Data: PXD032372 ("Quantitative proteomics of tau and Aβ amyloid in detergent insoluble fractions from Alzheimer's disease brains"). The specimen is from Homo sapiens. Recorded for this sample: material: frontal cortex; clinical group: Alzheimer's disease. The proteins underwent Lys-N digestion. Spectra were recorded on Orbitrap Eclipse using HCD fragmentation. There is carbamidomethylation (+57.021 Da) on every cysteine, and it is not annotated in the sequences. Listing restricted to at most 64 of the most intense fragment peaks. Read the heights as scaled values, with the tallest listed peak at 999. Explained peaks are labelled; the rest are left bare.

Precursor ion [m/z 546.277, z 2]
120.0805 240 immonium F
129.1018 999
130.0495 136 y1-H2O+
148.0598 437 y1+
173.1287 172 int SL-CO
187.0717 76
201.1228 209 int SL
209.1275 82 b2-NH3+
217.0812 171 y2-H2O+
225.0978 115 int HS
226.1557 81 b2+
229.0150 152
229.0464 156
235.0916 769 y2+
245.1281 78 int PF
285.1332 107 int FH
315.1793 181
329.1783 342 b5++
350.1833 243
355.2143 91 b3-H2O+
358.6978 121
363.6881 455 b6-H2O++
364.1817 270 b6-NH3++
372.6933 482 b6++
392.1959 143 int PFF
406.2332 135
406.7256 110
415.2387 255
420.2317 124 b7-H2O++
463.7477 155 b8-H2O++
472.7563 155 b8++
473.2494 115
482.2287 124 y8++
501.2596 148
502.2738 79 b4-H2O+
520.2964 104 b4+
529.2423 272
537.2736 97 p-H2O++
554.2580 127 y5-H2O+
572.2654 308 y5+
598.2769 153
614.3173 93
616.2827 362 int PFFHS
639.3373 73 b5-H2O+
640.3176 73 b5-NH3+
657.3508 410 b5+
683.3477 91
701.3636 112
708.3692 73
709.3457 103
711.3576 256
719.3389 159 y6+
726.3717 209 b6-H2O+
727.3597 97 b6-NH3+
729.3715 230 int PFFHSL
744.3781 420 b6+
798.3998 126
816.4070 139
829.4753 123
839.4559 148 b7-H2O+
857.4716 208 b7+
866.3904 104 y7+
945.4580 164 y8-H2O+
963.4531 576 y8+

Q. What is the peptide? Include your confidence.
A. KPFFHSLSE (99%)